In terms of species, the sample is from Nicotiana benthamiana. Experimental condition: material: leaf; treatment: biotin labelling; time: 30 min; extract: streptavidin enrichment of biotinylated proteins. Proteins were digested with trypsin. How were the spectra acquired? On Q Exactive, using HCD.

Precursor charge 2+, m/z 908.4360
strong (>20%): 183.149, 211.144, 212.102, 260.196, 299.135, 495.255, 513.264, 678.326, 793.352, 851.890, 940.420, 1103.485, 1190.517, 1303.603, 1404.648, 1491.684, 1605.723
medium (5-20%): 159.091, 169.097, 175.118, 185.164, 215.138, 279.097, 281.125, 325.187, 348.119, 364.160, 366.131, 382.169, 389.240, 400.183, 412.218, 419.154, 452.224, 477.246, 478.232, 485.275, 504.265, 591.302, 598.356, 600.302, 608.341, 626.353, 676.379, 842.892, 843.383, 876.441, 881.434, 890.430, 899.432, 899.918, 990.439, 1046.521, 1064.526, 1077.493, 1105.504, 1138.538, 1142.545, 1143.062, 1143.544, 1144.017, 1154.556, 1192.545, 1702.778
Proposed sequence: LPNSTLSYFDSSDELK (high)
Molecular formula: C80H122N18O30
Precursor error: +0.0 ppm
Intensity explained: 75%
Bond coverage: 14 of 15
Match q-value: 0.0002
Ions assigned: 1190.517 [y10], 1303.603 [y11], 1103.485 [y9], 940.420 [y8], 851.890 [y15++], 1491.684 [y13], 1605.723 [y14], 1404.648 [y12], 678.326 [y6], 212.102 [internal-PN], 495.255 [b5-H2O], 299.135 [internal-PNS], 183.149 [a2], 260.196 [y2], 793.352 [y7], 211.144 [b2], 513.264 [b5], 899.918 [precursor-NH3++], 842.892 [y15-H2O++], 325.187 [b3], 598.356 [a6], 412.218 [b4], 843.383 [y15-NH3++], 400.183 [internal-PNST], 389.240 [y3], 899.432 [precursor-H2O++], 626.353 [b6], 608.341 [b6-H2O], 504.265 [y4], 1138.538 [b10], 215.138 [internal-TL], 1702.778 [y15], 591.302 [y5], 876.441 [b8], 281.125 [internal-PNS-H2O]